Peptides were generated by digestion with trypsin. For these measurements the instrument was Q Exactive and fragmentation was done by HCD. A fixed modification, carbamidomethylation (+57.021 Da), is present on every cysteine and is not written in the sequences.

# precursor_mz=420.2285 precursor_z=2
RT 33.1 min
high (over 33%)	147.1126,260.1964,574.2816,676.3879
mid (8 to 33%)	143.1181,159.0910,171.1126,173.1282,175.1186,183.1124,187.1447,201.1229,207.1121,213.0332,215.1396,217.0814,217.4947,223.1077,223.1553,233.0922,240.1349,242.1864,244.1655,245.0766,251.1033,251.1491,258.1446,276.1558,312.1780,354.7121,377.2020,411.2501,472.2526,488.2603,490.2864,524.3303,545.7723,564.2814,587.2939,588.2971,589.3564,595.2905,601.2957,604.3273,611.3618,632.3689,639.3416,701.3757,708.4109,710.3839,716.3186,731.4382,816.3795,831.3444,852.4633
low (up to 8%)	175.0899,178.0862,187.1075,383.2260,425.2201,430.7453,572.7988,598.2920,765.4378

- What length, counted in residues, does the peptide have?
  7 amino acid residues.

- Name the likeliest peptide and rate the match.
  YSVLTEK, 0.99

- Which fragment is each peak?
  y1 147.1126
y6 676.3879
y5 589.3564
a2 223.1077
y3 377.2020
y4 490.2864
b2 251.1033
y2-H2O 258.1446
y2 276.1558
b2-H2O 233.0922

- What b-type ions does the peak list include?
  b2.

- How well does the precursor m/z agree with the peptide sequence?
  Error in ppm: -1.4 (calculated m/z 420.2291).

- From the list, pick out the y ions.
  y1, y2, y3, y4, y5 and y6.

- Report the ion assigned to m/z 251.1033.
  m/z 251.1033 is identified as b2, representing the first 2 residues (YS), charge 1+.